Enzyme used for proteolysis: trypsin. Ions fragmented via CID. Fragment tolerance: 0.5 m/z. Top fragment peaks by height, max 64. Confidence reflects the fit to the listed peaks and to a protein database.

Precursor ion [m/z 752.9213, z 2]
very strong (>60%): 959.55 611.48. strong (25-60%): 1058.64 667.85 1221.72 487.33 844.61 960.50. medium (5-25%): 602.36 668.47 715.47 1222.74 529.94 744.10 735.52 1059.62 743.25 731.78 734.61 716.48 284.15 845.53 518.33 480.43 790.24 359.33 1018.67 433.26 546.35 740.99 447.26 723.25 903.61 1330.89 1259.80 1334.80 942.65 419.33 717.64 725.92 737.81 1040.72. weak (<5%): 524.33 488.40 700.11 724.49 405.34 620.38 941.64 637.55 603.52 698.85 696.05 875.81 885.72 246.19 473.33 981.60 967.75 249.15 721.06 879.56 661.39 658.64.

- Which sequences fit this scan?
  #1 GIIYVDEIDKIAR, probability 0.99

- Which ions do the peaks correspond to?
  y8 (959.55) | y10²⁺ (611.48) | y9 (1058.64) | y11²⁺ (667.85) | y10 (1221.72) | y4 (487.33) | y7 (844.61) | y8 isotope (960.50) | y5 (602.36) | y6 (715.47) | y10 isotope (1222.74) | y9²⁺ (529.94) | precursor-H2O²⁺ (744.10) | y9 isotope (1059.62) | y6 isotope (716.48) | b3 (284.15) | y7 isotope (845.53) | a5 (518.33) | y8²⁺ (480.43) | y3 (359.33) | b9 (1018.67) | b5 (546.35) | b4 (447.26) | b8 (903.61) | b12 (1330.89) | b11 (1259.80) | y11 (1334.80) | a4 (419.33) | y9-H2O (1040.72) | y4 isotope (488.40) | y8-H2O (941.64) | y5 isotope (603.52) | y2 (246.19) | b6 (661.39)